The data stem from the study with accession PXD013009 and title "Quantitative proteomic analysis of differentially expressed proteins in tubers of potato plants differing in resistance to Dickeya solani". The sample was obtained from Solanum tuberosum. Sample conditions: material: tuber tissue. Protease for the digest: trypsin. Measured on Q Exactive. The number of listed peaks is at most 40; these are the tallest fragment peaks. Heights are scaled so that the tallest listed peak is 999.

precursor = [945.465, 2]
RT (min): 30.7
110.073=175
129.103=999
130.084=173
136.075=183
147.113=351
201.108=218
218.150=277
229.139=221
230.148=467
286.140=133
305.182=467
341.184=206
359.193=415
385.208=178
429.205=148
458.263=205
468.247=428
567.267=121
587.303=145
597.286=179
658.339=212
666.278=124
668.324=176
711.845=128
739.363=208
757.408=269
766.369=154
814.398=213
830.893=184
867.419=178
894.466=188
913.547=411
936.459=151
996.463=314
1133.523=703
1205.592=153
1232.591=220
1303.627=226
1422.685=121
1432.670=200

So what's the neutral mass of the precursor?
It is 1888.915 Da, since (m/z − 1.00728) × 2 gives that value.

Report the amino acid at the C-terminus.
Lysine [K].

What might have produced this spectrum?
TKEVEAVHEQAAEYSAK [secure]

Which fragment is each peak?
H immonium 110.07
y1-H2O 129.10
y1-NH3 130.08
Y immonium 136.08
y1 147.11
y2 218.15
b2 230.15
y3 305.18
b3-H2O 341.18
b3 359.19
b4 458.26
y4 468.25
y10++ 567.27
b5 587.30
y5 597.29
b6 658.34
y6 668.32
b13++ 711.85
y7 739.36
b7 757.41
y14++ 766.37
y15++ 830.89
y8 867.42
b8 894.47
precursor-H2O++ 936.46
y9 996.46
y10 1133.52
y11 1232.59
y12 1303.63
b13 1422.69
y13 1432.67